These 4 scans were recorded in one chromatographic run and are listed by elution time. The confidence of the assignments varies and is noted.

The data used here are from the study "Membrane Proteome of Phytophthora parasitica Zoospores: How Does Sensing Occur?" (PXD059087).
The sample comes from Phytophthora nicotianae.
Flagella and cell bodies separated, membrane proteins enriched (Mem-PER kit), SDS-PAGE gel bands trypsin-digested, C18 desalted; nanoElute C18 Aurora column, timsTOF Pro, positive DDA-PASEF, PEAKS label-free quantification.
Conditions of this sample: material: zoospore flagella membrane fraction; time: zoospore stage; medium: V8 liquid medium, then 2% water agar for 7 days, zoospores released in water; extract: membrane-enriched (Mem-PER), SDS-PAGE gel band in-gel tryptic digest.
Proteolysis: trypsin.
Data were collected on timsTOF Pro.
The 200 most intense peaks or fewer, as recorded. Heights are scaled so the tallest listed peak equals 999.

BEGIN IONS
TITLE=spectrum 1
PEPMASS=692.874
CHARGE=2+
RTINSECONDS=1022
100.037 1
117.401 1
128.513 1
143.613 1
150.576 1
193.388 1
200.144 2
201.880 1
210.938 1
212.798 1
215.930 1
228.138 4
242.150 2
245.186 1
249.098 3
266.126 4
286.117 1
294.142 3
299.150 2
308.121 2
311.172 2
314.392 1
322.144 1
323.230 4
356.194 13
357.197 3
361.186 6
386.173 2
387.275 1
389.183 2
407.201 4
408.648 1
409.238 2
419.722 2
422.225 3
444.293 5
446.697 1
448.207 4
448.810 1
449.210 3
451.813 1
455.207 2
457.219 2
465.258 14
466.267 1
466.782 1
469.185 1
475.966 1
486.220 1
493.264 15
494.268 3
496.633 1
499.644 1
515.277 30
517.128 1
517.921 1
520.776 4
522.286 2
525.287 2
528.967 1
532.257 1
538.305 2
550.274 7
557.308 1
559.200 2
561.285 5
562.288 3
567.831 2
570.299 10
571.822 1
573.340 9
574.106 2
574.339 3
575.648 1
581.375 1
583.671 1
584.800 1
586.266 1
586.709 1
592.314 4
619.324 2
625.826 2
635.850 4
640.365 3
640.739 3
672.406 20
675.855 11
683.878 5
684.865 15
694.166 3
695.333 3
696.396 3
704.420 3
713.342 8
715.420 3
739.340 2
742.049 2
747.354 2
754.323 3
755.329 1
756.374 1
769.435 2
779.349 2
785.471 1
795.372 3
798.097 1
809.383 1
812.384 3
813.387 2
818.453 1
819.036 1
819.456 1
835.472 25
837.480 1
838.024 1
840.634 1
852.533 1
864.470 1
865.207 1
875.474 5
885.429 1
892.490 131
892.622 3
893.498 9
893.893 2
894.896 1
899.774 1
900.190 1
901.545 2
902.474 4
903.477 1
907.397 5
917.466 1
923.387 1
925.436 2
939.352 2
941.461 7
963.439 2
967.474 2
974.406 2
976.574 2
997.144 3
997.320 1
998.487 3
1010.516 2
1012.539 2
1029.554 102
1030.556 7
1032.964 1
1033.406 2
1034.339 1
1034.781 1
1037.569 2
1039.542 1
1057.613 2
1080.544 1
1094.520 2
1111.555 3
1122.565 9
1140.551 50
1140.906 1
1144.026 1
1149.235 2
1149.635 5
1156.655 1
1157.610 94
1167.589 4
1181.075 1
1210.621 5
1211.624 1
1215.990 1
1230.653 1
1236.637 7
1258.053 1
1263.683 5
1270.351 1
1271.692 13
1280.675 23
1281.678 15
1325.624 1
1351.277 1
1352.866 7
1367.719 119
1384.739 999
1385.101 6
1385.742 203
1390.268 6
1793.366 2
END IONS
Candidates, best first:
- NIQHGYVEGLVR (prob. 90%)
Share of listed intensity explained: 76% | Residues the ladder does not order: none
Ion assignments: [(228.138, "b_2"), (356.194, "b_3"), (357.197, "b_3 isotope"), (387.275, "y_3"), (409.238, "y_7-H2O++"), (444.293, "y_4"), (457.219, "internal HGYV"), (515.277, "y_9++"), (550.274, "b_5"), (570.299, "y_10-H2O++"), (573.340, "y_5"), (574.339, "y_5 isotope"), (635.850, "y_11++"), (672.406, "y_6"), (695.333, "b_6-H2O"), (713.342, "b_6"), (795.372, "b_7-NH3"), (818.453, "y_7-NH3"), (819.456, "y_7-NH3 isotope"), (835.472, "y_7"), (875.474, "y_8-NH3"), (892.490, "y_8"), (893.498, "y_8 isotope"), (941.461, "b_8"), (1029.554, "y_9"), (1030.556, "y_9 isotope"), (1094.520, "b_10-NH3"), (1111.555, "b_10"), (1157.610, "y_10"), (1210.621, "b_11"), (1211.624, "b_11 isotope"), (1384.739, "precursor"), (1385.742, "precursor isotope")]

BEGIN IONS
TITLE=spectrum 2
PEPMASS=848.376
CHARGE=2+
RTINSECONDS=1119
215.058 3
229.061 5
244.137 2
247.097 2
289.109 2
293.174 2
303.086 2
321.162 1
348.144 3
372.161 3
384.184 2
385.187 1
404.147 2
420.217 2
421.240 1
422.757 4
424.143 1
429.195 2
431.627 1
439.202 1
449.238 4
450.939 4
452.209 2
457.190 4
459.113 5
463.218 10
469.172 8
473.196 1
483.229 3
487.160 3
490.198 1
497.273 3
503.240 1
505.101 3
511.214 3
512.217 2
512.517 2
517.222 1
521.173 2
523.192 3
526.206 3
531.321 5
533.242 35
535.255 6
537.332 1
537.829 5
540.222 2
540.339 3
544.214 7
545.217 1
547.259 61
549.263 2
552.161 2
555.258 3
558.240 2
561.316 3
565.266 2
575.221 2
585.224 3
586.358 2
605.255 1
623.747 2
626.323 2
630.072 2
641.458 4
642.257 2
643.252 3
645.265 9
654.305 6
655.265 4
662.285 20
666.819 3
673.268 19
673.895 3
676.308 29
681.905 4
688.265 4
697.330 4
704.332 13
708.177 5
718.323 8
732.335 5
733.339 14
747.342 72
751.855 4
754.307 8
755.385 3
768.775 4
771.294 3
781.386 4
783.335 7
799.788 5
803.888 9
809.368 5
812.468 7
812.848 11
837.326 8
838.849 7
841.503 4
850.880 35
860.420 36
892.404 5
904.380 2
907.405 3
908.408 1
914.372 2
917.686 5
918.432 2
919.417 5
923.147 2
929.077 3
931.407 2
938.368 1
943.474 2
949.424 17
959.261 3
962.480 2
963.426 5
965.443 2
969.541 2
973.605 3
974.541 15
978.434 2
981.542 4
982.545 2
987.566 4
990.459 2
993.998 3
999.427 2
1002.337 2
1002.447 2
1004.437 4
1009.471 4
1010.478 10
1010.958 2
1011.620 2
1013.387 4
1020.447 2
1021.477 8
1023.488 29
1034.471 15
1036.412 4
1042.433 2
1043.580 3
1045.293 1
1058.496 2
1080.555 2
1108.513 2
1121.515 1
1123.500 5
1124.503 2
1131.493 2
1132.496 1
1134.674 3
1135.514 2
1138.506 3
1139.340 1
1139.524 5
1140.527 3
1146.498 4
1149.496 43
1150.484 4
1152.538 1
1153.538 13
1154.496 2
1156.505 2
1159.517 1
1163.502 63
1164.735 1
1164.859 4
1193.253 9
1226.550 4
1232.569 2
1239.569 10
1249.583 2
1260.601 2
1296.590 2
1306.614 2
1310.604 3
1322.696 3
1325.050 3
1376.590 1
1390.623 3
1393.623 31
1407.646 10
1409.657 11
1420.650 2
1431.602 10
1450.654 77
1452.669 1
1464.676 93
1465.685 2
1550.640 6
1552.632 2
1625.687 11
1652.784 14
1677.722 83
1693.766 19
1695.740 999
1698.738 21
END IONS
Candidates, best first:
- AC[Carbamidomethyl]GPASEYIAEPE[Methyl]C[Carbamidomethyl]K (prob. 60%)
- AC[Carbamidomethyl]GPASEYIAE[Methyl]PEC[Carbamidomethyl]K (prob. 15%)
- none of these (prob. 25%)
Same sequence; the site is what is uncertain.
Ion assignments under the best match: [(429.195, "a_5"), (457.190, "b_5"), (503.240, "y_8-H2O++"), (526.206, "b_6-H2O"), (544.214, "b_6"), (545.217, "b_6 isotope"), (547.259, "y_4"), (655.265, "b_7-H2O"), (673.268, "b_7"), (676.308, "y_5"), (704.332, "y_12++"), (747.342, "y_6"), (812.848, "y_14++"), (860.420, "y_7"), (931.407, "b_9-H2O"), (949.424, "b_9"), (1002.447, "b_10-H2O"), (1020.447, "b_10"), (1023.488, "y_8"), (1131.493, "b_11-H2O"), (1132.496, "b_11-H2O isotope"), (1135.514, "y_9-NH3"), (1149.496, "b_11"), (1152.538, "y_9"), (1239.569, "y_10"), (1310.604, "y_11"), (1390.623, "y_12-NH3"), (1407.646, "y_12"), (1464.676, "y_13"), (1465.685, "y_13 isotope"), (1695.740, "precursor")]

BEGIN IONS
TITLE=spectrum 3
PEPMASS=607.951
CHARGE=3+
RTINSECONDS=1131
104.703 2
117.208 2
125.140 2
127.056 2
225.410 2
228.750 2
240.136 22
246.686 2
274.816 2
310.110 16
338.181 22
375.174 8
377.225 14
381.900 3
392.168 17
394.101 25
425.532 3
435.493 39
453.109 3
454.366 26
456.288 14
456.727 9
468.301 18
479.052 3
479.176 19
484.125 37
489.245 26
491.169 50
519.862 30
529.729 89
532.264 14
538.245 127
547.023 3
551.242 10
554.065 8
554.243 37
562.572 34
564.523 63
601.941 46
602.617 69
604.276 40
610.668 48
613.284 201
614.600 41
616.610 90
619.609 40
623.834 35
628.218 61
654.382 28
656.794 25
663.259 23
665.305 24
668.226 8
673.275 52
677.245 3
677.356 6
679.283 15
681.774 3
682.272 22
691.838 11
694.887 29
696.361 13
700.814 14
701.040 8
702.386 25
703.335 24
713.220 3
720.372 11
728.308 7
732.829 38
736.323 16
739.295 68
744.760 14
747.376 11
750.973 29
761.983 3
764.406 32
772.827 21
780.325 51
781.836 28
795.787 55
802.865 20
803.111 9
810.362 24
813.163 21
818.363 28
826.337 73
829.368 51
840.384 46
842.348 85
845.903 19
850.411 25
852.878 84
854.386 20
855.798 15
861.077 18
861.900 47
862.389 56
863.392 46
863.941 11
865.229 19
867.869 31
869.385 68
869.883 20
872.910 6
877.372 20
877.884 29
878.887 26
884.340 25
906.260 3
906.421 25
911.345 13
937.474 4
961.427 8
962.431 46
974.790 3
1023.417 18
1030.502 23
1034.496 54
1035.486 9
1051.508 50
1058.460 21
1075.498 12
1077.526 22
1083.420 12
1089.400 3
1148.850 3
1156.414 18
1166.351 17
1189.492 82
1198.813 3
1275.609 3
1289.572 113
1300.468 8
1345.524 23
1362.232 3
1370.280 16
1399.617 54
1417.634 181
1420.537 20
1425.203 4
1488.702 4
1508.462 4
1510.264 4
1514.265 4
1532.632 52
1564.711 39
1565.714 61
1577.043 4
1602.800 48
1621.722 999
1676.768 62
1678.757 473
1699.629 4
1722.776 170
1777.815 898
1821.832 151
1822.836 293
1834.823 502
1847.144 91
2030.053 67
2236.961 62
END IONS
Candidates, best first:
- VTGFQDVNPQDEHALK plus an aluminium ion in place of three protons (+23.958 Da), site not determined (prob. 90%)
Ion assignments: [(240.136, "b_3-H2O"), (468.301, "y_4"), (529.729, "y_9-NH3++"), (538.245, "y_9++"), (601.941, "precursor-H2O+++"), (700.814, "y_12-NH3++"), (736.323, "y_6"), (747.376, "b_7"), (772.827, "b_14-H2O++"), (781.836, "b_14++"), (802.865, "y_14-NH3++"), (829.368, "b_15-H2O++"), (852.878, "y_15-H2O++"), (861.900, "y_15++"), (961.427, "y_8"), (1058.460, "y_9-NH3"), (1075.498, "y_9"), (1289.572, "y_11"), (1399.617, "y_12-H2O"), (1417.634, "y_12"), (1564.711, "y_13"), (1565.714, "y_13 isotope"), (1621.722, "y_14"), (1722.776, "y_15")]

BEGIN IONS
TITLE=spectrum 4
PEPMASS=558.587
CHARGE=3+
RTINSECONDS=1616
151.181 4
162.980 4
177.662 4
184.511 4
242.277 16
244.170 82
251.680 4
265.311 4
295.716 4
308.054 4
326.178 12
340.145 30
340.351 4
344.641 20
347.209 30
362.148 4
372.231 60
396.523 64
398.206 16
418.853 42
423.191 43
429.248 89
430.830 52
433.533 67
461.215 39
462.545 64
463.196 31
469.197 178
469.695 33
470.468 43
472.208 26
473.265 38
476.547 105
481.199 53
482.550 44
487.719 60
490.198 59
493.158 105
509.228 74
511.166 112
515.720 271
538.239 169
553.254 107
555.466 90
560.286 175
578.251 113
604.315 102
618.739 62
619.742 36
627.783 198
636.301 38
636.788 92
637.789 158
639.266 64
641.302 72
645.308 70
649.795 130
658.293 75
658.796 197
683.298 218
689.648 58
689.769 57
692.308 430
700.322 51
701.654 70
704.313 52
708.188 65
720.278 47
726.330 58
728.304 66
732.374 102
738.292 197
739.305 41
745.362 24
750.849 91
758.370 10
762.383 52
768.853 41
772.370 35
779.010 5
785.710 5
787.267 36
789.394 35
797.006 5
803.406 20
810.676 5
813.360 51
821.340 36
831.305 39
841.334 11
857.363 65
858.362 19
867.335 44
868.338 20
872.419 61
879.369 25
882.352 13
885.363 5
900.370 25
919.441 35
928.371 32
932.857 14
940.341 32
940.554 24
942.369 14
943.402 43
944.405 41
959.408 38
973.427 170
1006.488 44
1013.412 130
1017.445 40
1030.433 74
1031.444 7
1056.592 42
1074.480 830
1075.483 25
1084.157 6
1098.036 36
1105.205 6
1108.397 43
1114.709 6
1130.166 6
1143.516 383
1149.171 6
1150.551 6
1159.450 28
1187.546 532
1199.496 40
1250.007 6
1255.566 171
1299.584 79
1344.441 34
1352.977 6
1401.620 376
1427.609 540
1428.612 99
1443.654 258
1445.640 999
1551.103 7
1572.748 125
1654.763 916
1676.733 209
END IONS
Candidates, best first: no confident match